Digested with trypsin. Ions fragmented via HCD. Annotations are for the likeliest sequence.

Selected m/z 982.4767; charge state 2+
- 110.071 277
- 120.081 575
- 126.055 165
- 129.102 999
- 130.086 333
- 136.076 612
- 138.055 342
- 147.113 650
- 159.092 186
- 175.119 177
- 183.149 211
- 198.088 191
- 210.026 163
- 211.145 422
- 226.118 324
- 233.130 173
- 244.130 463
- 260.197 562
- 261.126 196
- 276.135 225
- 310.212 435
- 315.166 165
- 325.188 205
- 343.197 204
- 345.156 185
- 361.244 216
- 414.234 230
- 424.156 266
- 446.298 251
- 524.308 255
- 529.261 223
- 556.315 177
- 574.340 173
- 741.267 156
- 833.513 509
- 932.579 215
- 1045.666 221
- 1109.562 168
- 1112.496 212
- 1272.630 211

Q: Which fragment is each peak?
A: y1 +K 147.113; y2 +L 260.197; y4 +SV 446.298; y9 1109.562; y10 +Y 1272.630; b2 +KD 244.130; b3 +V 343.197; b4 +A 414.234; b5 +D 529.261; b9 1112.496; y1-18 129.102; y1-17 130.086; b2-18 226.118; b3-18 325.188; FQ internal 276.135; QSV internal 315.166; imm. F 120.081; imm. Y 136.076

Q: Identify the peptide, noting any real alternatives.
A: KDVADYYEQMFQSVLK
How sure: near certain, 99%
Next best: none found